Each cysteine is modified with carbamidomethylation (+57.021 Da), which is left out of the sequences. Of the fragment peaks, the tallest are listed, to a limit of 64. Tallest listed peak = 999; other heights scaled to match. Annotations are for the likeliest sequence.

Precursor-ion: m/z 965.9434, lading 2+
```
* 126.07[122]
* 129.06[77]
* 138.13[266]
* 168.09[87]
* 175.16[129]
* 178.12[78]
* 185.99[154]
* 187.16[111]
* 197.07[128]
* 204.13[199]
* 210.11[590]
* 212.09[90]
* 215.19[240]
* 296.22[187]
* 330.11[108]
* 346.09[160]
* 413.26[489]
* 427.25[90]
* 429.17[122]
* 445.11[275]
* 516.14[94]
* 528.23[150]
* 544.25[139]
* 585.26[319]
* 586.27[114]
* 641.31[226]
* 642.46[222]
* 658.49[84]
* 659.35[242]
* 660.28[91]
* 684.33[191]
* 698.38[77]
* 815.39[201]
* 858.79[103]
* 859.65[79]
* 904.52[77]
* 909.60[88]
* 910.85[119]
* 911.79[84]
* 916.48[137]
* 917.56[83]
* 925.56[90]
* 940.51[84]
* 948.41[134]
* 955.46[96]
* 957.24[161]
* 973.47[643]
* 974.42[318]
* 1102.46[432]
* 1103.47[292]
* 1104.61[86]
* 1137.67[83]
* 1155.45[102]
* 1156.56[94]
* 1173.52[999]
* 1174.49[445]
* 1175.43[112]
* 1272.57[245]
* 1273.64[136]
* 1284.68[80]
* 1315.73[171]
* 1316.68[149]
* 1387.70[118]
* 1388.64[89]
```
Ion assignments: {"y1 +R": 175.16, "y3 +HT": 413.26, "y4 +D": 528.23, "y5 +G": 585.26, "y6 +V": 684.33, "y7 +M": 815.39, "y8 +T": 916.48, "y9 +G": 973.47, "y10 +E": 1102.46, "y11 +A": 1173.52, "y12 +V": 1272.57, "y13 +D": 1387.70, "y16^2 +VDD": 858.79, "y17^2 +T": 909.60, "b2 +LT": 215.19, "b4 +VD": 429.17, "b5 +D": 544.25, "b6 +D": 659.35, "y9-18": 955.46, "b2-18": 197.07, "b3-18": 296.22, "b6-18": 641.31, "b9-18": 940.51, "y5 M+1": 586.27, "b6 M+1": 660.28, "y8 M+1": 917.56, "y9 M+1": 974.42, "y10 M+1": 1103.47, "y11 M+1": 1174.49, "y12 M+1": 1273.64, "y13 M+1": 1388.64}
Peptide: LTVDDDVAEGTMVGDHTR
Chance of being right: 99%
Mods: none
Chemical formula: C78H127N23O32S
Error: -0.8 ppm
Bonds covered: 15 of 17
Order not fixed by the main ion series: V3-D4, H16-T17

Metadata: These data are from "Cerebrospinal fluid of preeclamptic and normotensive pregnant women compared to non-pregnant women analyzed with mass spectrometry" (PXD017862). Organism: Homo sapiens. Conditions of this sample: material: cerebrospinal fluid; clinical group: preeclampsia. Proteins were digested with trypsin. Acquisition was done on Orbitrap Fusion Lumos. Fragment m/z values are accurate only to about 0.5.